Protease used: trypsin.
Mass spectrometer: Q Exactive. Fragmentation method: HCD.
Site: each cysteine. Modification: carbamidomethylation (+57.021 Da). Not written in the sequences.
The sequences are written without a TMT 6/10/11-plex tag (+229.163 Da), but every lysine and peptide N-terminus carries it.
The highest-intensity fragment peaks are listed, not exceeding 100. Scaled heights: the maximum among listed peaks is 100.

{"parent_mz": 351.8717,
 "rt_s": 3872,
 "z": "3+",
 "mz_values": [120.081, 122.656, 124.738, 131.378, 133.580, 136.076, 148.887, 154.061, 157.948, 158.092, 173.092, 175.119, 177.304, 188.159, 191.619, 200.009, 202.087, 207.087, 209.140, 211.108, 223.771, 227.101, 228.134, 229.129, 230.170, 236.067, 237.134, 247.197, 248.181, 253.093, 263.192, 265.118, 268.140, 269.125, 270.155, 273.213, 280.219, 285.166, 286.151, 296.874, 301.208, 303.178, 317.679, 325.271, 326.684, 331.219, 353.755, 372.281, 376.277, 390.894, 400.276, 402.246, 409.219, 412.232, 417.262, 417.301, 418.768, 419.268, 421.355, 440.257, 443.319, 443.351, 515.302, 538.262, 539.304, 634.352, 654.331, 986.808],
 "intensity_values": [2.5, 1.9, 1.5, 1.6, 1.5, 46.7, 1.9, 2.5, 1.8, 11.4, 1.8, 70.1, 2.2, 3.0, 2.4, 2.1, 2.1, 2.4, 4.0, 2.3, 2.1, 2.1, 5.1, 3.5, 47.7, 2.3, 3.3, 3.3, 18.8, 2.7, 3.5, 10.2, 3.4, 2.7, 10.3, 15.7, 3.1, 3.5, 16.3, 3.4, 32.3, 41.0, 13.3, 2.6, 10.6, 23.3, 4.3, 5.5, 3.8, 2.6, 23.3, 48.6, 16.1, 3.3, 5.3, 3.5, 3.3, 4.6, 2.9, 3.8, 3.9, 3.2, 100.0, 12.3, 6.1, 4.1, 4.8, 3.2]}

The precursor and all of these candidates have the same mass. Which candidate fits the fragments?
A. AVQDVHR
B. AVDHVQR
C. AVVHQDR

B

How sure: almost certain
Annotated peaks: y1 175.119, y2 303.178, y3 402.246, y4 539.304, y4(2+) 270.155, y5 654.331, b1 301.208, b2 400.276, b3 515.302, b4(2+) 326.684, y1-NH3 158.092, y2-H2O 285.166, y2-NH3 286.151, b4-H2O 634.352, b4-H2O(2+) 317.679, a1 273.213, a2 372.281, int HV-CO 209.140, int VQ 228.134, int HV 237.134, int DH 253.093, intact tag 230.170